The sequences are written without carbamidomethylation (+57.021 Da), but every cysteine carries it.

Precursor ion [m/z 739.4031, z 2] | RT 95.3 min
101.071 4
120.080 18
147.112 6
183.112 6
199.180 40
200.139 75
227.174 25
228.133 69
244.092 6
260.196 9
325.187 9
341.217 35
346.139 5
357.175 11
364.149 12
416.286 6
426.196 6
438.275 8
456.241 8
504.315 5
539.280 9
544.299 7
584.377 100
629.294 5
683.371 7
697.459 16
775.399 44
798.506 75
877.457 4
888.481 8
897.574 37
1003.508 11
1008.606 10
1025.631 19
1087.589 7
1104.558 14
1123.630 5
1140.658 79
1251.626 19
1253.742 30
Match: LIFTDIPSAEMIK
Reliability: strong, 95%
Mods: none
Intensity explained: 25%
Bonds covered: 7 of 12
Precursor neutral mass: 1476.792 Da
Order taken from the database: P7-M11
Peaks accounted for: 147.112 [y1], 260.196 [y2], 775.399 [y7], 888.481 [y8], 1003.508 [y9], 1104.558 [y10], 1251.626 [y11], 227.174 [b2], 199.180 [a2], 346.139 [internal-FTD-H2O], 364.149 [internal-FTD], 629.294 [internal-PSAEMI], 120.080 [Imm-F]

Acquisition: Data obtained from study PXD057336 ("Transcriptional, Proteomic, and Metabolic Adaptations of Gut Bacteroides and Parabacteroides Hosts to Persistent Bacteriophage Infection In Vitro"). Peptides were produced with trypsin as the protease. The spectra come from Orbitrap Exploris 480, and fragmentation was by HCD.